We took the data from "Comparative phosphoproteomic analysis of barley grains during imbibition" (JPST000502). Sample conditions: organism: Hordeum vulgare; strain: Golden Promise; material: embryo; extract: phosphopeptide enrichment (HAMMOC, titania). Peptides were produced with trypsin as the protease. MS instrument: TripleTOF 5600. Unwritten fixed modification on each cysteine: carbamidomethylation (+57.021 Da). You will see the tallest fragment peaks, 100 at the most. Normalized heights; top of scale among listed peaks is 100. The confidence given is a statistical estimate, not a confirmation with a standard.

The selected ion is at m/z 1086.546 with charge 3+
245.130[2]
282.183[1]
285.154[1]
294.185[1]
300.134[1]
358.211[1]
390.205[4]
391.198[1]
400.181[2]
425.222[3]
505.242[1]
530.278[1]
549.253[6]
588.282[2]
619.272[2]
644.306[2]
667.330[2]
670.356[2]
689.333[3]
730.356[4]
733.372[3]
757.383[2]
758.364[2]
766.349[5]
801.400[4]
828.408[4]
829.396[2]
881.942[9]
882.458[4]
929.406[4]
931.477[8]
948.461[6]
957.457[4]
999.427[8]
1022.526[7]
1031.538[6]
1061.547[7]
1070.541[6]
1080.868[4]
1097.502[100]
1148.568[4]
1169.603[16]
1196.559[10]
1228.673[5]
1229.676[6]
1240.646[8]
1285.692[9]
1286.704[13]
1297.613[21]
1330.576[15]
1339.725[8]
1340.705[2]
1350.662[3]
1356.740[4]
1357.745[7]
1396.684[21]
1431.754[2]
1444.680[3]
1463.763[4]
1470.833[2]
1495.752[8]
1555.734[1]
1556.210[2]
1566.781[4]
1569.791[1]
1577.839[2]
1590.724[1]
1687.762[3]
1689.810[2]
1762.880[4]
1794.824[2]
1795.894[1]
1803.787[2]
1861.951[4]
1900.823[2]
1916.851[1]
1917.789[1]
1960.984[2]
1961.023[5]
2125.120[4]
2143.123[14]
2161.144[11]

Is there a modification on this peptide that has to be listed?
No.

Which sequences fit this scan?
MREIAEAFLSTTINNAVVTVPAYFNDSQR
Match probability: 99%
Lower-ranked matches: n/a

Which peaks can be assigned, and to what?
| m/z | ion |
|---|---|
| 1097.502 | y9 |
| 1396.684 | y12 |
| 1297.613 | y11 |
| 2143.123 | b20-H2O |
| 2161.144 | b20 |
| 1196.559 | y10 |
| 881.942 | b16^2+ |
| 931.477 | b17^2+ |
| 1495.752 | y13 |
| 1061.547 | b9 |
| 1022.526 | b19-H2O^2+ |
| 948.461 | b8 |
| 1031.538 | b19^2+ |
| 549.253 | y9^2+ |
| 1961.023 | b18 |
| 766.349 | y6 |
| 1148.568 | b10 |
| 390.205 | y3 |
| 1566.781 | y14 |
| 1463.763 | b13 |
| 1762.880 | b16 |
| 801.400 | b7 |
| 929.406 | y7 |
| 730.356 | b6 |
| 1080.868 | prec-NH3^3+ |
| 1861.951 | b17 |
| 1350.662 | b12 |
| 619.272 | y5 |
| 667.330 | b12-NH3^2+ |
| 530.278 | b4 |
| 285.154 | int(NAV) |
| 505.242 | y4 |